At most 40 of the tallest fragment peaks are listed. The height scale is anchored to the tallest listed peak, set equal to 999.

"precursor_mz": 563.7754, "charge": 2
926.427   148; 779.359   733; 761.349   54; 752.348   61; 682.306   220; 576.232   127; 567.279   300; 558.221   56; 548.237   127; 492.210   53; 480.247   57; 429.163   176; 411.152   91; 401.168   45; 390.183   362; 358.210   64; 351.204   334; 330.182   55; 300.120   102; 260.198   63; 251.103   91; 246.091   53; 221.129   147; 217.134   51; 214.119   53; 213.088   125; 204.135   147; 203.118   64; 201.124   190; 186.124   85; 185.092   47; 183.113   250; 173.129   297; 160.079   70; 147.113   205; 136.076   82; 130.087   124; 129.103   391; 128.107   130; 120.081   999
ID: VTFPDSEFGK (near certain, 99%)
Formula: C52H75N11O17; Error: +1.8 ppm; Cleavages seen: 8 of 9; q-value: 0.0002; Protein match: Phosphoribosylformylglycinamidine synthase (purL, D5RA32); Protein positions: 239-248; Species: Fusobacterium nucleatum; Measured neutral mass: 1125.536 Da; Residues whose order the peaks leave open: V1-T2
Interpreted peaks: [(120.08, "imm. F"), (129.10, "y1-H2O+"), (130.09, "y1-NH3+"), (147.11, "y1+"), (173.13, "a2+"), (183.11, "b2-H2O+"), (185.09, "PD-CO internal"), (186.12, "y2-H2O+"), (201.12, "b2+"), (204.14, "y2+"), (213.09, "PD internal"), (300.12, "PDS internal"), (330.18, "b3-H2O+"), (351.20, "y3+"), (390.18, "y7++"), (429.16, "PDSE internal"), (480.25, "y4+"), (567.28, "y5+"), (576.23, "PDSEF internal"), (682.31, "y6+"), (761.35, "y7-H2O+"), (779.36, "y7+"), (926.43, "y8+")]

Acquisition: Sample: Fusobacterium nucleatum subsp. nucleatum ATCC 23726. Sample details: strain: ATCC 23726; material: cells; genome: NZ_CP028109.1. Digestion enzyme: trypsin. Run on Orbitrap Fusion, fragmented with HCD.